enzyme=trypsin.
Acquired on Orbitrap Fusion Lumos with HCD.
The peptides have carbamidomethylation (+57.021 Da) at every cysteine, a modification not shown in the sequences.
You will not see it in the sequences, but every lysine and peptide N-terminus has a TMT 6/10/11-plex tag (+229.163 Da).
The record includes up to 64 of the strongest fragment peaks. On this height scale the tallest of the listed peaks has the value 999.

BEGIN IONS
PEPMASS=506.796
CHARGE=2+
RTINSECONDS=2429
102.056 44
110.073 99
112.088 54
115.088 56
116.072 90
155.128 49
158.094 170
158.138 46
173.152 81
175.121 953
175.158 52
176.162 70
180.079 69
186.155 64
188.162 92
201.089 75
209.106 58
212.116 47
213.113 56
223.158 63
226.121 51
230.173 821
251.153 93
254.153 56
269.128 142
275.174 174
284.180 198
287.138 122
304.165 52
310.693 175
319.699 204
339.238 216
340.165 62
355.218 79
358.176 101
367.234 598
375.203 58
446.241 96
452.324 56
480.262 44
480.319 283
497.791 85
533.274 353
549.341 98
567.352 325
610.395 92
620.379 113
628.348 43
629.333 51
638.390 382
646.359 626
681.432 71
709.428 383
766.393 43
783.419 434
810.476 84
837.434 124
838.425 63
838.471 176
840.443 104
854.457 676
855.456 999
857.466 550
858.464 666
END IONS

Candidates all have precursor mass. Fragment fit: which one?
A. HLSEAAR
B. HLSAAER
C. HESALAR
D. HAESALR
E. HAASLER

The answer is B, HLSAAER. b and y ions matched to peaks: 8 for A, 14 for B, 4 for C, 4 for D and 7 for E.

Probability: 99%
Peak identities: 102.056: imm(E) | 110.073: imm(H) | 112.088: imm(R-NH3) | 158.094: y1-NH3 | 175.121: y1 | 201.089: AE internal | 230.173: intact tag | 287.138: y2-NH3 | 304.165: y2 | 310.693: b4-H2O++ | 319.699: b4++ | 339.238: a1 | 355.218: b5++ | 358.176: y3-NH3 | 367.234: b1 | 375.203: y3 | 446.241: y4 | 452.324: a2 | 480.319: b2 | 497.791: precursor-H2O++ | 533.274: y5 | 549.341: b3-H2O | 567.352: b3 | 610.395: a4 | 620.379: b4-H2O | 628.348: y6-H2O | 629.333: y6-NH3 | 638.390: b4 | 646.359: y6 | 681.432: a5 | 709.428: b5 | 810.476: a6 | 838.471: b6